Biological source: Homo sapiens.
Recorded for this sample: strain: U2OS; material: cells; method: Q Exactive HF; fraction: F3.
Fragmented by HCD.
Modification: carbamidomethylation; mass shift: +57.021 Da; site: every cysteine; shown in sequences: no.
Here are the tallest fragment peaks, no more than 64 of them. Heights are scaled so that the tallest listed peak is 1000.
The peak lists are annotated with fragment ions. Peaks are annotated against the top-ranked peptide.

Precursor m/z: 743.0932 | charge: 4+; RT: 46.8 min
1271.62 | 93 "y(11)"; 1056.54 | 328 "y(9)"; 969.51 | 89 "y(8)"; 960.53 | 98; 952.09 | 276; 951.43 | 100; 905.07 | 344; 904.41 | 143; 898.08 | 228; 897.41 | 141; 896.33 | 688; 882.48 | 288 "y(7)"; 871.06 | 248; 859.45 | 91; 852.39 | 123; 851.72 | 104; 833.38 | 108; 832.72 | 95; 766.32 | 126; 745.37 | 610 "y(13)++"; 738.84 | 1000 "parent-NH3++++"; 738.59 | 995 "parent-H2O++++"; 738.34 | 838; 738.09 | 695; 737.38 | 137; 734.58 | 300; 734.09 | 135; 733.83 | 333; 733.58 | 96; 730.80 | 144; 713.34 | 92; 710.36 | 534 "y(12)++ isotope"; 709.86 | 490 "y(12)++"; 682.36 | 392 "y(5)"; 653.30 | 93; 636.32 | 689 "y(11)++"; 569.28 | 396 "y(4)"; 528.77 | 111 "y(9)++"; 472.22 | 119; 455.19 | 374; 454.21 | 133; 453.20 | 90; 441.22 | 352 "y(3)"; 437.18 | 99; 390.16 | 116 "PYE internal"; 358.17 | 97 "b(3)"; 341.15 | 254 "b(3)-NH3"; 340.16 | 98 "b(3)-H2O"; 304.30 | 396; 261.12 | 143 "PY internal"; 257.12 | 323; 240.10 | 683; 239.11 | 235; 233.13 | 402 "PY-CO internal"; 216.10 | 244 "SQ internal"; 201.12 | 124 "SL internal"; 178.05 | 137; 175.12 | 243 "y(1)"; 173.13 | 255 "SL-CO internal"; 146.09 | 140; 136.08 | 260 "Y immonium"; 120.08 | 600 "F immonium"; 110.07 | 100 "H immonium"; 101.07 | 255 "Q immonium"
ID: (+43.01)-GEKPYECIDCGKAFSQSSSLIQHER
Confidence: probable, 90%
Modifications: carbamylation on the N-terminus
Intensity explained: 53%
Bonds covered: 11 of 24
Measured neutral mass: 2968.344 Da
Order taken from the database: G1-K3, P4-K12, S15-Q16, S19-L20, H23-E24